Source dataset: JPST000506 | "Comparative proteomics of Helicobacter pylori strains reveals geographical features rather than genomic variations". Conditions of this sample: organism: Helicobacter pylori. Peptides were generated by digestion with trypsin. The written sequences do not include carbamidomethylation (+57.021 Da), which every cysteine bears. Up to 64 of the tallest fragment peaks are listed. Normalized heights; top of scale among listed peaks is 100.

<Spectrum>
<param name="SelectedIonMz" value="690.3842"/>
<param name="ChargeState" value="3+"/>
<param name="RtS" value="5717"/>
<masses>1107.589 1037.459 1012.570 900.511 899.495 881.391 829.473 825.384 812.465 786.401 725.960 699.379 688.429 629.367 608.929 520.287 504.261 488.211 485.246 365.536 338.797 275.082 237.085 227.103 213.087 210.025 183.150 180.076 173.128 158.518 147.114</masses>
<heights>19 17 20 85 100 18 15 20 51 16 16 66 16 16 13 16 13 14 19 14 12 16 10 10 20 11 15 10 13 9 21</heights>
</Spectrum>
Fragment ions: 147.11 = y1 +K; 485.25 = y4 +NSH; 699.38 = y6 +TI; 812.47 = y7 +L; 1012.57 = y9 +IS; 899.50 = b8; 520.29 = b10-H2O^2; 213.09 = int PD
Top hit: KYGKPIPDSAISLTINSHK
Estimated confidence: 90%
Elemental formula: C93H153N25O28
Monoisotopic mass: 2068.1317 Da
Precursor error: -0.4 ppm
Share of listed intensity explained: 44%
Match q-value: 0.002
Taxon: Helicobacter pylori
Observed mass: 2068.131 Da
Stretches of unproven order: K1-D8, S9-A10, I11-S12, T14-I15, N16-H18